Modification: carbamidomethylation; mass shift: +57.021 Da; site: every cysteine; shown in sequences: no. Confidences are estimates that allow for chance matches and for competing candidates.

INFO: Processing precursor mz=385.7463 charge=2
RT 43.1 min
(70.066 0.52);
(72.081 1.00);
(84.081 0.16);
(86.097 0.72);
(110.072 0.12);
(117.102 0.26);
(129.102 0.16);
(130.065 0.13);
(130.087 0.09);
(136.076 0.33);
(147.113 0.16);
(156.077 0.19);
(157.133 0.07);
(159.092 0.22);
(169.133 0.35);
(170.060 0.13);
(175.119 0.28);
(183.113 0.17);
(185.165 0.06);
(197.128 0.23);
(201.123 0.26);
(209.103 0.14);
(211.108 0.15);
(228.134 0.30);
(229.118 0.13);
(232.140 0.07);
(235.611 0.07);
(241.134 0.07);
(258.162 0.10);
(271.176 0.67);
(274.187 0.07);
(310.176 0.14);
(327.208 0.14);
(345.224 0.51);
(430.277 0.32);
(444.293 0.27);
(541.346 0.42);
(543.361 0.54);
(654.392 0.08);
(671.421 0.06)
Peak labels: {"175.119": "y1 +R", "274.187": "y2 +V", "430.277": "y4 +GV", "543.361": "y5 +I", "671.421": "y6 +Q", "228.134": "b2 +VQ", "654.392": "y6-NH3", "211.108": "b2-NH3", "72.081": "immonium V", "86.097": "immonium L/I"}
Top candidate: VQIGVVR, confident
Chemical formula: C34H63N11O9 | Calculated monoisotopic mass: 769.4810 Da | Precursor error: -3.9 ppm | Intensity explained: 36% | Source protein: Carboxyl-protease (ctp, D8DTB7) | Residues: 155-161 | Taxon: Segatella baroniae | Measured neutral mass: 769.478 Da | Order not shown by the fragments: G4-V5

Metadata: The sample originates from Segatella baroniae B14. Recorded for this sample: strain: B14; material: cells; medium: M2-B. Enzymatic digestion was performed using trypsin. MS2 spectra: HCD, acquired on Q Exactive HF.